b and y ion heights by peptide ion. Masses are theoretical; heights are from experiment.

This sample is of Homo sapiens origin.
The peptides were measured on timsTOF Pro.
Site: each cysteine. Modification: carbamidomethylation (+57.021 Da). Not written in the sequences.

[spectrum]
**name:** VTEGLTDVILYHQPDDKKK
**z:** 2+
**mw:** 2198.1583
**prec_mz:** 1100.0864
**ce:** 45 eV
- (275.21,29) "y2"
- (403.30,58) "y3"
- (500.27,35) "b5"
- (518.33,100) "y4"
- (716.35,42) "b7"
- (730.41,41) "y6"
- (815.41,9) "b8"
- (858.47,9) "y7"
- (928.50,9) "b9"
- (995.53,71) "y8"
- (1041.58,47) "b10"
- (1158.59,9) "y9"
- (1204.65,15) "b11"
- (1271.67,7) "y10"
- (1469.76,23) "b13"

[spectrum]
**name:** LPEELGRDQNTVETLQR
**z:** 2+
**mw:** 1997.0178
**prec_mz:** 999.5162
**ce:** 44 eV
- (340.19,30) "b3"
- (517.31,19) "y4"
- (646.35,16) "y5"
- (745.42,100) "y6"
- (910.46,14) "b8"
- (1088.57,69) "y9"

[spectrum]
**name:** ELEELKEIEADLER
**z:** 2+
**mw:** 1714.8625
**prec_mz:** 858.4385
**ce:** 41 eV
- (243.13,44) "b2"
- (304.16,43) "y2"
- (372.18,78) "b3"
- (417.25,77) "y3"
- (501.22,81) "b4"
- (532.27,100) "y4"
- (603.31,62) "y5"
- (614.30,73) "b5"
- (732.35,38) "y6"
- (742.40,54) "b6"
- (845.44,58) "y7"
- (871.44,34) "b7"
- (974.48,86) "y8"
- (984.52,35) "b8"
- (1102.57,12) "y9"
- (1113.57,41) "b9"
- (1215.66,33) "y10"
- (1299.63,31) "b11"
- (1344.70,26) "y11"
- (1412.72,12) "b12"

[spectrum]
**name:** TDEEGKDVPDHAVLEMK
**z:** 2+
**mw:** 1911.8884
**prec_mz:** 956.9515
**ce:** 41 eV
- (278.15,87) "y2"
- (407.20,43) "y3"
- (475.17,100) "b4"
- (520.28,55) "y4"
- (619.35,64) "y5"
- (660.28,46) "b6"
- (690.39,61) "y6"
- (775.31,85) "b7"
- (827.44,72) "y7"
- (874.38,15) "b8"
- (1039.52,84) "y9"
- (1086.46,81) "b10"
- (1138.59,61) "y10"
- (1253.62,15) "y11"